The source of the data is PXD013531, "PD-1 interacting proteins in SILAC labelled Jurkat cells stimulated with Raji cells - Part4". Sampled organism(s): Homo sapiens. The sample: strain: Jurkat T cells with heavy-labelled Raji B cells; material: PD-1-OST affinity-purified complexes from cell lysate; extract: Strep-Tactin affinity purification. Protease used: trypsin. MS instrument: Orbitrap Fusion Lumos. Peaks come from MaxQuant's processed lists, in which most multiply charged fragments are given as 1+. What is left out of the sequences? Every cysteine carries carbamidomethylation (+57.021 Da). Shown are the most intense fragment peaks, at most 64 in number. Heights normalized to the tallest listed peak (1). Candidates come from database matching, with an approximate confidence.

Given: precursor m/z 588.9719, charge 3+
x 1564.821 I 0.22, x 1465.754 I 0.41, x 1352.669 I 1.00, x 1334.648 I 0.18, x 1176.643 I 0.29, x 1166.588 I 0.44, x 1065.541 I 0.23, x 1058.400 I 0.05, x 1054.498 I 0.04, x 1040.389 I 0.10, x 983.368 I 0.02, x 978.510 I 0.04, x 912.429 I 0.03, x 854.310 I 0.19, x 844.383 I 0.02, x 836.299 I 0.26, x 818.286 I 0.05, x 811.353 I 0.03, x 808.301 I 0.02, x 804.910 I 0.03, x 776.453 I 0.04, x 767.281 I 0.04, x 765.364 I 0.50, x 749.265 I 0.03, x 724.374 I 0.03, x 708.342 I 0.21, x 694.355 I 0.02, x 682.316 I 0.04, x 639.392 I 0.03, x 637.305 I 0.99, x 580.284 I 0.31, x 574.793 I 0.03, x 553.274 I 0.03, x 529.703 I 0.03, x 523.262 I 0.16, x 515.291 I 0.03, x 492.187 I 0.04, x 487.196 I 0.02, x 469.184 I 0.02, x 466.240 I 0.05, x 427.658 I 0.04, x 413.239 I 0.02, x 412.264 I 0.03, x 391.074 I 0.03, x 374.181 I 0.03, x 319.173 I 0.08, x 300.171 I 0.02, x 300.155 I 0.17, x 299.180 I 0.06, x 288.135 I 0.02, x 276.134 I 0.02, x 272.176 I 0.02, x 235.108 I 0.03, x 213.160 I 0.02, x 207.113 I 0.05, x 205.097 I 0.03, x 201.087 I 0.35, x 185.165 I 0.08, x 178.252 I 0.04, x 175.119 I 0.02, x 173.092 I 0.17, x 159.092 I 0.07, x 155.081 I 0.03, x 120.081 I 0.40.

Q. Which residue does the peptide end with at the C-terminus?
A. Lysine, i.e. K.

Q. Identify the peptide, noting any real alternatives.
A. AEVIWTSSDHQVLSGK[Label:13C(6)15N(2)]
Confidence: 99%
Also possible: nothing close

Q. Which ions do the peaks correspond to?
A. 1352.67 [y_12], 1166.59 [y_11], 1465.75 [y_13], 201.09 [b_2], 1065.54 [y_10], 1564.82 [y_14], 1334.65 [y_12-H2O], 173.09 [a_2], 300.16 [b_3], 185.17 [internal VI-CO], 159.09 [immonium W], 299.18 [y_3], 978.51 [y_9], 776.45 [y_7], 639.39 [y_6], 412.26 [y_4], 724.37 [y_13-H2O++], 574.79 [y_11-H2O++], 288.14 [internal WT], 300.17 [internal IW], 272.18 [internal IW-CO], 213.16 [internal VI], 413.24 [b_4]

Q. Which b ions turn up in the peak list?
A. b2, b3 and b4.